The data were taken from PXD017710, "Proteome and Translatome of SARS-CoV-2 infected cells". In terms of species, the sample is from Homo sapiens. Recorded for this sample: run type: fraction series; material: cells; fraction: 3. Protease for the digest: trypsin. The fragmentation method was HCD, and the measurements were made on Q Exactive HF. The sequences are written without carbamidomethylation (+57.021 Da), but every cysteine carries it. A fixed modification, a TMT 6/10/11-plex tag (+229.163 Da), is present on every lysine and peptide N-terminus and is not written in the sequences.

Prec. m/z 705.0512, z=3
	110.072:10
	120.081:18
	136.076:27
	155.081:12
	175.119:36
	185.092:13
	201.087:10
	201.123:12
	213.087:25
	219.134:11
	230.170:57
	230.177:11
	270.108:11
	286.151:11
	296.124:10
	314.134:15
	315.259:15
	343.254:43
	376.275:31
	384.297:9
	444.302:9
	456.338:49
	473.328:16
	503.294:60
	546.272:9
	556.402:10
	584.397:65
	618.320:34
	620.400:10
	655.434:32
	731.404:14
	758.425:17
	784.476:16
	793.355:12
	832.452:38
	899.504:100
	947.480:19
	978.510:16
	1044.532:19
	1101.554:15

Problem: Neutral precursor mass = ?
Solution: It comes to 2112.132 Da, via (m/z − 1.00728) × 3.

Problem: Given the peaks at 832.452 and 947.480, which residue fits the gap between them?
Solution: Between the peaks lies a gap of 115.028, matching aspartate (D), for which the residue mass is 115.027.

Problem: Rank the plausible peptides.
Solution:
  LLQAEDLGPDTLDSLQR | very high

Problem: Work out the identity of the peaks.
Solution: 899.504 (b6); 584.397 (b3); 503.294 (y4); 230.170 (intact tag); 456.338 (b2); 343.254 (b1); 832.452 (y7); 175.119 (y1); 618.320 (y5); 655.434 (b4); 213.087 (int PD); 947.480 (y8); 1044.532 (y9); 784.476 (b5); 314.134 (int PDT); 315.259 (a1); 1101.554 (y10); 731.404 (y6); 185.092 (int PD-CO); 155.081 (int GP); 201.123 (int SL); 286.151 (y2-NH3); 270.108 (int GPD); 201.087 (int AE); 296.124 (int PDT-H2O); 556.402 (a3)

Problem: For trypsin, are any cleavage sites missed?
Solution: There are none.